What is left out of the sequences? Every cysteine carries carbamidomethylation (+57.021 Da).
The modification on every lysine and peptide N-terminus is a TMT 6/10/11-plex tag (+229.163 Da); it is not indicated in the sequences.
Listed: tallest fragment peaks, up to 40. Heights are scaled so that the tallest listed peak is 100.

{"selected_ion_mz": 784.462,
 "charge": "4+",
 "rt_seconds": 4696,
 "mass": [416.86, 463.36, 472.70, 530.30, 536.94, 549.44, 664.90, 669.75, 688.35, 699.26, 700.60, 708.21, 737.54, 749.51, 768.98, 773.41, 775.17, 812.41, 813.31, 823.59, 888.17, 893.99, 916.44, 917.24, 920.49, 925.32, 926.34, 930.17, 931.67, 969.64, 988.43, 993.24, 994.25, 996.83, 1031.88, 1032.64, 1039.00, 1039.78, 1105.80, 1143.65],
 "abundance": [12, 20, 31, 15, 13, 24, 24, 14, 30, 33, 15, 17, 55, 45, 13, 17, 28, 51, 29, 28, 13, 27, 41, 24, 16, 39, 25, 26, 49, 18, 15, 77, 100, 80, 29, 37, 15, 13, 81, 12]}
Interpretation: ILGADLIFACGETEKPEVKK, 99%
PTMs: only the fixed ones | Intensity explained: 58% | Protein: Microtubule-actin cross-linking factor 1, isoforms 6/7 (Macf1, Q69ZZ9) | Position in protein: 1985-2004 | Organism: Mus musculus | Order not shown by the fragments: G3-D5, G11-E12, T13-K15, P16-E17, V18-K20
Peak labels:
mz,ion
1105.80,y13(2+)
996.83,y11(2+)
737.54,y13(3+)
812.41,b6
931.67,y19(3+)
916.44,y10(2+)
925.32,b7
699.26,b5
688.35,y12(3+)
1031.88,y12(2+)
813.31,b6 isotope
823.59,y8(2+)
775.17,y14(3+)
893.99,y18(3+)
926.34,b7 isotope
664.90,y11(3+)
463.36,b7(2+)
1039.00,b15(2+)
536.94,b8(2+)
416.86,y3(2+)
1143.65,b9

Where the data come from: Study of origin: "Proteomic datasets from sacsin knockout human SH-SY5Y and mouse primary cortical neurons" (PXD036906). Species: Mus musculus. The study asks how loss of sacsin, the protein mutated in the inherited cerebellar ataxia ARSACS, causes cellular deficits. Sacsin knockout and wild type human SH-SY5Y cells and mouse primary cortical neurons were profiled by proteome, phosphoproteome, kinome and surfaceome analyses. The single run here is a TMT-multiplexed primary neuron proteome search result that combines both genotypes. Protease for the digest: trypsin. Fragmentation used: CID. Fragments were measured at unit resolution, so match them within 0.5 m/z.